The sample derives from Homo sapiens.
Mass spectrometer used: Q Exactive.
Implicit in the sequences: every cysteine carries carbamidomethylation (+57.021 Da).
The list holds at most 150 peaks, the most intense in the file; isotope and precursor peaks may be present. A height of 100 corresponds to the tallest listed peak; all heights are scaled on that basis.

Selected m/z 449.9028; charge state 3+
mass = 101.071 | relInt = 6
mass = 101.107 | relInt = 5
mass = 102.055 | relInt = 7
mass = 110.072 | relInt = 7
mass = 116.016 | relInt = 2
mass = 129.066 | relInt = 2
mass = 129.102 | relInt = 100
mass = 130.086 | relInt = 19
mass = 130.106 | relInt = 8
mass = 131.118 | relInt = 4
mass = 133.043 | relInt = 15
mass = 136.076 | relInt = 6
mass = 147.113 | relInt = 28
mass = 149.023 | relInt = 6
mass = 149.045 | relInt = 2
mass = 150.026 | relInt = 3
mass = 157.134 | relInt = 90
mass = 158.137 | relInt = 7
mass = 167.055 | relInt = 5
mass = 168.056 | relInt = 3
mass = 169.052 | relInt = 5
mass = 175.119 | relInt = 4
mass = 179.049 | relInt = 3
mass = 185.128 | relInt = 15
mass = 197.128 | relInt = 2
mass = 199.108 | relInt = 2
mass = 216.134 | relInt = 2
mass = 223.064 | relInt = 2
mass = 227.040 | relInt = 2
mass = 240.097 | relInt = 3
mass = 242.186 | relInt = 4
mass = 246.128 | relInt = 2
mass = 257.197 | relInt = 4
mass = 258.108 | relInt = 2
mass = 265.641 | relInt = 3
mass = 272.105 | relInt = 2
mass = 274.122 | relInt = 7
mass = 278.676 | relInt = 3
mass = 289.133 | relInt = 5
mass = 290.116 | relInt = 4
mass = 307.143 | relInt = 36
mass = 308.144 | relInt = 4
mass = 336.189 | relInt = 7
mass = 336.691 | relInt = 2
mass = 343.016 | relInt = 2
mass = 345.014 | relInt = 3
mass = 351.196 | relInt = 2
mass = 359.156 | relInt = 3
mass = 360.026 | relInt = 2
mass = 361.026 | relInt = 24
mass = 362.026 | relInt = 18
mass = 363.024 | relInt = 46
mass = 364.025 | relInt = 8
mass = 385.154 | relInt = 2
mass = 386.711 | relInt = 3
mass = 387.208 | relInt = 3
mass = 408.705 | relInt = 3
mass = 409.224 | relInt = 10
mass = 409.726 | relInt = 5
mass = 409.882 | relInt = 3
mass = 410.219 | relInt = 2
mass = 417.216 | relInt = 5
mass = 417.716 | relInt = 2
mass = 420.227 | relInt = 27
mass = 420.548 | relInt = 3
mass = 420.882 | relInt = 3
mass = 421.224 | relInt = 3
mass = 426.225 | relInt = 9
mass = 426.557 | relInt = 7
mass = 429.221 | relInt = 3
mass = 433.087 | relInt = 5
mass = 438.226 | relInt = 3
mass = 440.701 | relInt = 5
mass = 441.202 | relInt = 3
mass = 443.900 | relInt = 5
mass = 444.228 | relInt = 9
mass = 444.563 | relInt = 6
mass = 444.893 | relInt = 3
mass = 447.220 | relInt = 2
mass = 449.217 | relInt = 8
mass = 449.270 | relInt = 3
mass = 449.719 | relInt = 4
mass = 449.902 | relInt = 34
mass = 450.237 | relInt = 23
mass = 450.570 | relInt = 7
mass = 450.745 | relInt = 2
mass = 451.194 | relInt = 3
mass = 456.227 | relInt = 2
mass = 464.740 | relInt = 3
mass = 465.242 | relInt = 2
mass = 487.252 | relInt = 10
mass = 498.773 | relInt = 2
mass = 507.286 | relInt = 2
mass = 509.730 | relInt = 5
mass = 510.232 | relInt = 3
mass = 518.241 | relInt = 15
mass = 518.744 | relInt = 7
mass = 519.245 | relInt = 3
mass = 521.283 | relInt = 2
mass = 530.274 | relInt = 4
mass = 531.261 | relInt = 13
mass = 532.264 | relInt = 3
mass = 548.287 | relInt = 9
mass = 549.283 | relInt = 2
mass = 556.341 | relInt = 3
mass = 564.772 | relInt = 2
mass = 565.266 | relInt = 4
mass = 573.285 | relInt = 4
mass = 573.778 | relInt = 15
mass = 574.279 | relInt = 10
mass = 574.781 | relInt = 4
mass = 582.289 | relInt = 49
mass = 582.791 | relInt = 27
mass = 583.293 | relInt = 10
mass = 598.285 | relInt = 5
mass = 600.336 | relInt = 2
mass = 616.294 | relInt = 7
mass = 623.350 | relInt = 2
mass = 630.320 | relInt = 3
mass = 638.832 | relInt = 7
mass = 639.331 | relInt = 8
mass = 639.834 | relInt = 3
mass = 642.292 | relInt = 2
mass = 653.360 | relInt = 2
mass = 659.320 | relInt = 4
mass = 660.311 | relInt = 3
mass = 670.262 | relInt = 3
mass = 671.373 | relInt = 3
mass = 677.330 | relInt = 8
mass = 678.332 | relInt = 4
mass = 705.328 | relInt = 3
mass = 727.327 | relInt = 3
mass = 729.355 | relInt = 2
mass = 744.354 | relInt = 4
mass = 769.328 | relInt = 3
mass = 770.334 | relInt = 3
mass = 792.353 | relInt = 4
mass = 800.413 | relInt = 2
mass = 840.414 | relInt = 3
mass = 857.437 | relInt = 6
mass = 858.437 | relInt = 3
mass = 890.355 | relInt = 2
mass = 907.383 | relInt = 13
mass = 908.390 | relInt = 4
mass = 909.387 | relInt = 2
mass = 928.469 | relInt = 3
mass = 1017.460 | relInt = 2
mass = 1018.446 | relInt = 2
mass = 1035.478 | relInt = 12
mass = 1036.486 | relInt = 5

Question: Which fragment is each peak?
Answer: y1 147.113, y2 307.143, y3 420.227, y4 548.287, y5 677.330, y6 792.353, y7 907.383, y8 1035.478, y8 2+ 518.241, y9 2+ 582.289, y10 2+ 638.832, y10 3+ 426.225, b2 185.128, b5 556.341, b5 2+ 278.676, b6 671.373, b6 2+ 336.189, b7 800.413, b8 928.469, b8 2+ 464.740, b9 2+ 521.283, y1-H2O 129.102, y1-NH3 130.086, y2-H2O 289.133, y2-NH3 290.116, y4-H2O 530.274, y4-NH3 531.261, y5-H2O 659.320, y7-NH3 890.355, y8-H2O 1017.460, y8-NH3 1018.446, y8-NH3 2+ 509.730, y9-H2O 2+ 573.285, y9-NH3 2+ 573.778, y10-NH3 2+ 630.320, b6-H2O 653.360, b8-NH3 2+ 456.227, a2 157.134, p-H2O 3+ 443.900, p-NH3 3+ 444.228, p 3+ 449.902, internal EQ-H2O 240.097, internal LK 242.186, internal LC-CO 246.128, internal KK 257.197, internal EQ 258.108, internal LC 274.122, internal KDD 359.156, internal KKDD 487.252, immonium Q 101.071, immonium K 101.107, immonium E 102.055, immonium C(cam) 133.043, y1-H2O isotope 130.106, a2 isotope 158.137, y2 isotope 308.144, b6 2+ isotope 336.691, y3 isotope 421.224, y10 3+ isotope 426.557, p-NH3 3+ isotope 444.563, p-NH3 3+ 2nd isotope 444.893, p 3+ isotope 450.237, p 3+ 2nd isotope 450.570, b8 2+ isotope 465.242, y8-NH3 2+ isotope 510.232, y8 2+ isotope 518.744, y8 2+ 2nd isotope 519.245, y4-NH3 isotope 532.264, y4 isotope 549.283, y9-NH3 2+ isotope 574.279, y9-NH3 2+ 2nd isotope 574.781, y9 2+ isotope 582.791, y9 2+ 2nd isotope 583.293, y10 2+ isotope 639.331, y10 2+ 2nd isotope 639.834, y5 isotope 678.332, y7 isotope 908.390, y7 2nd isotope 909.387, y8 isotope 1036.486

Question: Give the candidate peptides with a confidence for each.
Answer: ALKKDDEQLCK 99%